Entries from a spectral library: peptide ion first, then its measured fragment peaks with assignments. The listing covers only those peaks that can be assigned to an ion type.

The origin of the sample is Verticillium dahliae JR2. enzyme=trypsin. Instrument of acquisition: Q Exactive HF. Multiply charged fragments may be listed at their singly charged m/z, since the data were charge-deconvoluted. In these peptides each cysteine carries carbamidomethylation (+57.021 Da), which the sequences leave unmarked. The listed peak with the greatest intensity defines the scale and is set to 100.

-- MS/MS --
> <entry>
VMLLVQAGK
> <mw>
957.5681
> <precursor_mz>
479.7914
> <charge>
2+
72.082; 43 [imm. V]
84.045; 3 [imm. Q-NH3]
84.082; 9 [imm. K-NH3]
86.097; 45 [imm. L/I]
101.072; 2 [imm. Q]
104.053; 9 [imm. M]
129.103; 14 [y1-H2O]
130.087; 5 [y1-NH3]
147.113; 7 [y1]
185.165; 9 [internal-LV-CO]
199.181; 17 [internal-LL-CO]
200.103; 3 [internal-QA]
203.122; 100 [a2]
204.134; 8 [y2]
213.159; 2 [internal-LV]
217.137; 11 [internal-ML-CO]
227.176; 14 [internal-LL]
228.135; 3 [internal-VQ]
231.117; 50 [b2]
245.132; 8 [internal-ML]
257.124; 2 [internal-QAG]
275.172; 23 [y3]
299.174; 2 [internal-VQA]
326.243; 4 [internal-LLV]
341.219; 6 [internal-LVQ]
344.200; 10 [b3]
358.214; 6 [internal-MLL]
385.220; 10 [y4-H2O]
386.204; 19 [y4-NH3]
403.231; 25 [y4]
412.257; 6 [internal-LVQA]
502.299; 40 [y5]
615.385; 50 [y6]
728.469; 53 [y7]
859.505; 10 [y8]
Confidence: almost certain

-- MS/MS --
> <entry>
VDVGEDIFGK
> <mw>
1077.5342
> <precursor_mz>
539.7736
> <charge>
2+
84.045; 8 [imm. E-H2O]
84.081; 25 [imm. K-NH3]
86.097; 69 [imm. L/I]
102.055; 7 [imm. E]
120.081; 43 [imm. F]
129.103; 48 [y1-H2O]
130.087; 13 [y1-NH3]
147.113; 19 [y1]
157.098; 5 [internal-VG]
159.077; 6 [internal-GE-CO]
186.125; 4 [y2-H2O]
187.072; 7 [internal-GE]
187.108; 66 [a2]
201.124; 25 [internal-DI-CO]
204.135; 31 [y2]
215.103; 66 [b2]
229.118; 4 [internal-DI]
302.097; 23 [internal-GED]
351.204; 64 [y3]
401.166; 12 [internal-DVGE]
415.183; 7 [internal-GEDI]
464.287; 19 [y4]
579.316; 19 [y5]
708.357; 7 [y6]
765.380; 100 [y7]
864.450; 44 [y8]
979.468; 38 [y9]
Confidence: almost certain

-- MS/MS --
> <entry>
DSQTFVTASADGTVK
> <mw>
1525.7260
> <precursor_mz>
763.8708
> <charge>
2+
120.081; 5 [imm. F]
129.103; 4 [y1-H2O]
130.087; 3 [y1-NH3]
147.113; 10 [y1]
175.072; 4 [a2]
185.056; 8 [b2-H2O]
198.087; 3 [internal-SQ-H2O]
203.066; 5 [b2]
212.103; 11 [internal-QT-H2O]
216.098; 4 [internal-SQ]
230.113; 3 [internal-QT]
231.113; 2 [internal-TF-H2O]
246.182; 5 [y2]
249.124; 5 [internal-TF]
313.115; 21 [b3-H2O]
331.124; 12 [b3]
348.192; 2 [internal-TFV]
386.238; 4 [y4-H2O]
404.251; 35 [y4]
414.162; 50 [b4-H2O]
432.170; 25 [b4]
519.279; 11 [y5]
561.230; 23 [b5-H2O]
579.241; 4 [b5]
590.316; 10 [y6]
660.300; 3 [b6-H2O]
677.349; 38 [y7]
748.381; 30 [y8]
831.417; 4 [y9-H2O]
849.430; 100 [y9]
948.501; 82 [y10]
1095.565; 49 [y11]
1196.614; 38 [y12]
Confidence: almost certain

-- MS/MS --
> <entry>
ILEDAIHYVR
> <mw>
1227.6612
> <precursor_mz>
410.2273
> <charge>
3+
86.097; 100 [imm. L/I]
102.055; 3 [imm. E]
110.072; 15 [imm. H]
136.076; 4 [imm. Y]
158.093; 1 [y1-NH3]
175.119; 17 [y1]
187.072; 1 [internal-DA]
199.180; 27 [a2]
215.139; 17 [internal-LE-CO]
217.081; 1 [internal-ED-CO]
227.066; 4 [internal-ED-H2O]
227.175; 4 [b2]
243.133; 7 [internal-LE]
245.077; 9 [internal-ED]
251.151; 2 [internal-IH]
274.187; 9 [y2]
298.103; 4 [internal-EDA-H2O]
301.130; 4 [internal-HY]
316.114; 11 [internal-EDA]
344.201; 2 [y5²⁺]
358.160; 10 [internal-LED]
429.197; 6 [internal-LEDA]
437.251; 35 [y3]
557.283; 4 [y4-NH3]
574.309; 82 [y4]
687.394; 19 [y5]
758.431; 19 [y6]
873.459; 30 [y7]
984.488; 13 [y8-H2O]
1002.504; 12 [y8]
1115.581; 6 [y9]
Confidence: almost certain

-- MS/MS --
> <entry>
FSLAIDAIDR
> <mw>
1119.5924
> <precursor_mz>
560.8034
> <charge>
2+
86.097; 61 [imm. L/I]
120.081; 82 [imm. F]
157.134; 15 [internal-LA-CO]
173.129; 12 [internal-SL-CO]
175.119; 28 [y1]
185.129; 10 [internal-LA]
201.124; 10 [internal-SL]
207.113; 38 [a2]
217.097; 17 [b2-H2O]
235.108; 26 [b2]
272.161; 15 [internal-SLA]
273.121; 6 [y2-NH3]
290.147; 4 [y2]
300.156; 10 [internal-AID]
330.182; 40 [b3-H2O]
348.192; 15 [b3]
371.193; 3 [internal-AIDA]
391.236; 3 [a4]
403.228; 2 [y3]
419.230; 8 [b4]
474.268; 57 [y4]
572.267; 2 [y5-NH3]
589.295; 78 [y5]
702.379; 82 [y6]
773.417; 100 [y7]
886.505; 45 [y8]
973.534; 27 [y9]
Confidence: almost certain